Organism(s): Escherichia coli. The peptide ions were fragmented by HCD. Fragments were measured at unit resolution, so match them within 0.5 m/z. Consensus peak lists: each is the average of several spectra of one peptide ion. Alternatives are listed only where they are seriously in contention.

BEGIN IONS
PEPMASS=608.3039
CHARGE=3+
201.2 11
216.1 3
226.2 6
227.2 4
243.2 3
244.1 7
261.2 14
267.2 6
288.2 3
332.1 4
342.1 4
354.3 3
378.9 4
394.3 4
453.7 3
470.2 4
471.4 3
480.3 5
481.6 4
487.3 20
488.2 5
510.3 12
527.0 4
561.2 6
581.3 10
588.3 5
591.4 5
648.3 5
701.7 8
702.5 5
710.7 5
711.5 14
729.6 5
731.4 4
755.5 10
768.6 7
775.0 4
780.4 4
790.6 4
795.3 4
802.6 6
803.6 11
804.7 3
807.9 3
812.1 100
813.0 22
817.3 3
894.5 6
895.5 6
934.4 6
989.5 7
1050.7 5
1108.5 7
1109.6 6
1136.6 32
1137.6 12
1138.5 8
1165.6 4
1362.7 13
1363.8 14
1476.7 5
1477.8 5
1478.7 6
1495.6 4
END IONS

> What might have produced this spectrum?
  SISDEQLRPYFPENK: secure

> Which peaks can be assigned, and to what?
- 201.2: b2
- 243.2: y2-H2O
- 261.2: y2
- 288.2: b3
- 487.3: y4
- 488.2: y4 13C
- 755.5: b7-H2O
- 768.6: y12^2+
- 780.4: y6-NH3
- 812.1: y13^2+
- 894.5: y7
- 1050.7: y8

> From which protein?
Oligopeptidase A (prlC, P27298), residues 347 to 361.

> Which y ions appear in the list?
y2, y4, y7, y8, y12 and y13.

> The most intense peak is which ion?
m/z 812.1: y13^2+, the last 13 residues (SDEQLRPYFPENK), charge 2+.

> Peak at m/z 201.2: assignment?
That's b2 at m/z 201.2, in other words the first 2 residues (SI), charge 1+.